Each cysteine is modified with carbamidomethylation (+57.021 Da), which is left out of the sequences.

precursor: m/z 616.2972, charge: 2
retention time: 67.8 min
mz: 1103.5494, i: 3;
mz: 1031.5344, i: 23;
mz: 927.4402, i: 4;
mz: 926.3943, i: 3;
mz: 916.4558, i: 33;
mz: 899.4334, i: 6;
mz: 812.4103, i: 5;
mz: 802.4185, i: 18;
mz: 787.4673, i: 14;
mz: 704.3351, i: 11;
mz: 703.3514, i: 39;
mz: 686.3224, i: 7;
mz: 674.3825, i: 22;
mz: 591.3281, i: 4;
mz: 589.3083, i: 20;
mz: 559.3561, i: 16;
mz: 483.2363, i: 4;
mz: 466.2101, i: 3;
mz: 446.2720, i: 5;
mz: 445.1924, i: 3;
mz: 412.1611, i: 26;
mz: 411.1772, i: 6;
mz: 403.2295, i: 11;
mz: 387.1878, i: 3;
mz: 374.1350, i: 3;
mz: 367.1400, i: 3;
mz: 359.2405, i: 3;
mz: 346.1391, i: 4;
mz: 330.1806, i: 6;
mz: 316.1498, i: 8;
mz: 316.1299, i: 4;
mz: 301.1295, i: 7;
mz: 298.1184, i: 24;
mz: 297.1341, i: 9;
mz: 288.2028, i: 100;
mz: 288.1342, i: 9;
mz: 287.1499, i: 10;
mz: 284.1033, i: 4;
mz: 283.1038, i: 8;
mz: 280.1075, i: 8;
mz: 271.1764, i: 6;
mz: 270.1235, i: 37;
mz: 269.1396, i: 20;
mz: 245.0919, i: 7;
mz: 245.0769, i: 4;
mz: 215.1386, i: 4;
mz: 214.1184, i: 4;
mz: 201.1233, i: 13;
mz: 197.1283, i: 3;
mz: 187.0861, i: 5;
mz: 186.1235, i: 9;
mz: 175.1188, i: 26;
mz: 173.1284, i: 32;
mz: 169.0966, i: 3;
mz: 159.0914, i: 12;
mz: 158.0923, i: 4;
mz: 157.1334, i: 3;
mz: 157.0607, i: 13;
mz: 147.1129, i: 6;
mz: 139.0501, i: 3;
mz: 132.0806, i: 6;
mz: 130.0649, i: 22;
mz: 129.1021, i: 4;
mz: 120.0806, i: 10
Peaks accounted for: y1 +R 175.1188 | y2 +I 288.2028 | y3 +D 403.2295 | y4 +W 589.3083 | y5 +N 703.3514 | y6 +V 802.4185 | y7 +N 916.4558 | b2 +Q[+0.9840]W 316.1299 | y1-NH3 158.0923 | y2-NH3 271.1764 | y5-NH3 686.3224 | y7-NH3 899.4334 | b2-H2O 298.1184 | b3-H2O 412.1611 | a2 288.1342 | internal NV-CO 186.1235 | internal NV 214.1184 | internal WN 301.1295 | imm(W) 159.0914
Shortlist: {"Q[+0.9840]WNVNWDIR": 0.98}
Monoisotopic mass: 1230.5782 Da; Mass error: +1.4 ppm; Bond coverage: 7 of 8; Taxon: Homo sapiens; Neutral mass: 1230.580 Da

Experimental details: Species of origin: Homo sapiens. Recorded for this sample: clinical group: histologically normal; time: adult; material: platelets; extract: SDS-PAGE gel protein fractionation; method: gel fractionation, LTQ Orbitrap Elite; fraction: 08. The peptides come from proteins digested with trypsin. Precursors were fragmented using HCD.